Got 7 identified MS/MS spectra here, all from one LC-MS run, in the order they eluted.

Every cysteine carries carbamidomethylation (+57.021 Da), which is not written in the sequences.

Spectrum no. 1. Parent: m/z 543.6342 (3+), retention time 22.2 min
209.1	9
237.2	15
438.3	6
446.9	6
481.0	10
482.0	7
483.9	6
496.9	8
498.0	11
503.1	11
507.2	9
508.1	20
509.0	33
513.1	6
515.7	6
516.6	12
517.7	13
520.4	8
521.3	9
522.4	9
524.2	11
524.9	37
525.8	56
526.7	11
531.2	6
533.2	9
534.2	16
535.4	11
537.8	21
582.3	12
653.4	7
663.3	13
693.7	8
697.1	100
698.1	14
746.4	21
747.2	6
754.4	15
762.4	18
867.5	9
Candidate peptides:
  HVGAAGGIVITASHNPK	near certain, 99%
Ion assignments: 582.3 -> y5 | 653.4 -> y6 | 754.4 -> y7 | 867.5 -> y8 | 483.9 -> y9^2+ | 697.1 -> y15^2+ | 746.4 -> y16^2+ | 498.0 -> y16^3+ | 237.2 -> b2 | 663.3 -> b8 | 762.4 -> b9 | 438.3 -> b10^2+ | 524.2 -> b12^2+ | 693.7 -> b15^2+ | 209.1 -> a2 | 537.8 -> precursor-18^3+

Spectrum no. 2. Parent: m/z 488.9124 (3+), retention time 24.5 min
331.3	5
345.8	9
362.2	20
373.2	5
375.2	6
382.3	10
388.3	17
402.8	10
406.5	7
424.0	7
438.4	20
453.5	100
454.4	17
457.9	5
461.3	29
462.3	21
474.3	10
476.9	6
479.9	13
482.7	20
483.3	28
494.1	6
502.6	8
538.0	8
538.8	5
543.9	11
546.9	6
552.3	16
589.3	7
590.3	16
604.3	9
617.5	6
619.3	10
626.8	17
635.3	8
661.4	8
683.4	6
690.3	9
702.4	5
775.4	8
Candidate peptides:
  KMIDMANAEVGSAK	near certain, 99%
Ion assignments: 362.2 -> y4 | 461.3 -> y5 | 590.3 -> y6 | 661.4 -> y7 | 331.3 -> y7^2+ | 775.4 -> y8 | 388.3 -> y8^2+ | 546.9 -> y11^2+ | 373.2 -> b3 | 619.3 -> b5 | 690.3 -> b6 | 345.8 -> b6^2+ | 402.8 -> b7^2+ | 438.4 -> b8^2+ | 502.6 -> b9^2+ | 552.3 -> b10^2+

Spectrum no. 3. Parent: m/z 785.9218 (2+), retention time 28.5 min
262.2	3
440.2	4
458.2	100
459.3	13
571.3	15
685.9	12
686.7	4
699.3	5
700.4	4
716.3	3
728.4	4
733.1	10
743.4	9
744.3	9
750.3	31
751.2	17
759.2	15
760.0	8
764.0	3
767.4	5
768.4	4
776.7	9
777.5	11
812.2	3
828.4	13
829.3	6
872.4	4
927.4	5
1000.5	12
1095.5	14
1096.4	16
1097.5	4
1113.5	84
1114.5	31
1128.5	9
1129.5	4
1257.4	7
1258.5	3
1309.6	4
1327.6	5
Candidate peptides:
  SIIESNVEQIPVDK	near certain, 99%
Ion assignments: 262.2 -> y2 | 458.2 -> y4 | 571.3 -> y5 | 699.3 -> y6 | 828.4 -> y7 | 927.4 -> y8 | 1128.5 -> y10 | 685.9 -> y12^2+ | 743.4 -> b7 | 872.4 -> b8 | 1000.5 -> b9 | 1113.5 -> b10 | 1309.6 -> b12 | 440.2 -> y4-18 | 1095.5 -> b10-18 | 1096.4 -> b10-17 | 776.7 -> precursor-18^2+ | 459.3 -> y4 iso1 | 829.3 -> y7 iso1 | 1097.5 -> b10-17 iso1 | 1114.5 -> b10 iso1 | 1129.5 -> y10 iso1

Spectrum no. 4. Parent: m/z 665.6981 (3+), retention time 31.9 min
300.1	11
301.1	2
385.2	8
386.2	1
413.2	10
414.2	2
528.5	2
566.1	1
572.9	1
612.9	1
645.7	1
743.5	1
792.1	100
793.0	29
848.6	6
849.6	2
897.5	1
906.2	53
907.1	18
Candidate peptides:
  ALDIPVELGGGIRDEEIAK	very likely, 90%
Ion assignments: 792.1 -> y15^2+ | 848.6 -> y16^2+ | 906.2 -> y17^2+ | 300.1 -> b3 | 413.2 -> b4 | 385.2 -> a4 | 414.2 -> b4 iso1

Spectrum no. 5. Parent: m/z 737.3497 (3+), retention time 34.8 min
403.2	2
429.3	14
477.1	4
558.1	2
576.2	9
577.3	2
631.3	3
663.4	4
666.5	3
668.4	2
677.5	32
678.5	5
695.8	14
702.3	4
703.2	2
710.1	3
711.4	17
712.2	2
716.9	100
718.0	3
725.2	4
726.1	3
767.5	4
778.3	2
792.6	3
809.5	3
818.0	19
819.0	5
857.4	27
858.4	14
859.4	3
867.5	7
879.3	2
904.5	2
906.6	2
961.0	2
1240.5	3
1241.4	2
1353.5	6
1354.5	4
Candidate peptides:
  SFEIVTDSSCNLPEDIIDR	near certain, 99%
Ion assignments: 403.2 -> y3 | 631.3 -> y5 | 857.4 -> y7 | 429.3 -> y7^2+ | 666.5 -> y11^2+ | 767.5 -> y13^2+ | 818.0 -> y14^2+ | 867.5 -> y15^2+ | 477.1 -> b4 | 576.2 -> b5 | 879.3 -> b8 | 1240.5 -> b11 | 1353.5 -> b12 | 677.5 -> b12^2+ | 904.5 -> b16^2+ | 961.0 -> b17^2+ | 716.9 -> b13-18^2+ | 577.3 -> b5 iso1 | 858.4 -> y7 iso1 | 1241.4 -> b11 iso1 | 1354.5 -> b12 iso1

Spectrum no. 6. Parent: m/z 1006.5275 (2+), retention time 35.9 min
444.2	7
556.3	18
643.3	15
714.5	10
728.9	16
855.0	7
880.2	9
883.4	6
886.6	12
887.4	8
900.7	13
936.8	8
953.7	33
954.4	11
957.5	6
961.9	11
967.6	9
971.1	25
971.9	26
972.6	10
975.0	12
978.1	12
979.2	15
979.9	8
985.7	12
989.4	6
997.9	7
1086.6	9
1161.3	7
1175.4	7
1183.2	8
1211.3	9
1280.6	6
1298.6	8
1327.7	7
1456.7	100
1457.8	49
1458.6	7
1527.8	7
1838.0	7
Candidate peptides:
  LEELAPWSSVDAAAQGIVR	very likely, 90%
Ion assignments: 444.2 -> y4 | 643.3 -> y6 | 714.5 -> y7 | 1086.6 -> y11 | 1456.7 -> y14 | 728.9 -> y14^2+ | 1527.8 -> y15 | 556.3 -> b5 | 1298.6 -> b12 | 1838.0 -> b18 | 883.4 -> y9-17 | 1280.6 -> b12-18 | 1457.8 -> y14 iso1

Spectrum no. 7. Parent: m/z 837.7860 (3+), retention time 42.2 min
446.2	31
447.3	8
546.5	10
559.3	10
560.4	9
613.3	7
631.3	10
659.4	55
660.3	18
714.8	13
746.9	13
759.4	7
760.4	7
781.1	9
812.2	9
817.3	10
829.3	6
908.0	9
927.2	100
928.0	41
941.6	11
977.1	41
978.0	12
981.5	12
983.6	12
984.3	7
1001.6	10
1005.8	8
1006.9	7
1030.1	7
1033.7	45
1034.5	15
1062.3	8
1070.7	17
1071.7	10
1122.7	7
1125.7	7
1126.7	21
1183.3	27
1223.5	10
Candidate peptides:
  AVVEFIPENPIETAELEALWIK	very likely, 90%
Ion assignments: 446.2 -> y3 | 559.3 -> y4 | 759.4 -> y6 | 1001.6 -> y8 | 927.2 -> y16^2+ | 659.4 -> b6 | 941.6 -> b17^2+ | 977.1 -> b18^2+ | 1033.7 -> b19^2+ | 1126.7 -> b20^2+ | 1183.3 -> b21^2+ | 613.3 -> y5-17 | 981.5 -> b9-18 | 746.9 -> b14-18^2+ | 983.6 -> y17^2+ or y8-18 | 447.3 -> y3 iso1 | 660.3 -> b6 iso1

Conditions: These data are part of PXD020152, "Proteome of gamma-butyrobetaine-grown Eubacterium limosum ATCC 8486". The biological source of the sample is Eubacterium limosum. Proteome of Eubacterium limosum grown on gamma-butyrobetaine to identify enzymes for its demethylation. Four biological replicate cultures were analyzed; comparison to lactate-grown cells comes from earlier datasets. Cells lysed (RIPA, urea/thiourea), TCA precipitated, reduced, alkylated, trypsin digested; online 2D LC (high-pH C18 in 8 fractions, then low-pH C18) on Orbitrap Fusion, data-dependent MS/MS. Sample conditions: strain: ATCC 8486; genome: CP019962.1; material: cells; treatment: gamma-butyrobetaine as growth substrate; dose: 50 mM; medium: defined anaerobic low salt medium. Enzymatic digestion was performed using trypsin. Tandem mass spectra were obtained on Orbitrap Fusion. Fragment masses are of low resolution, good to about 0.5 m/z.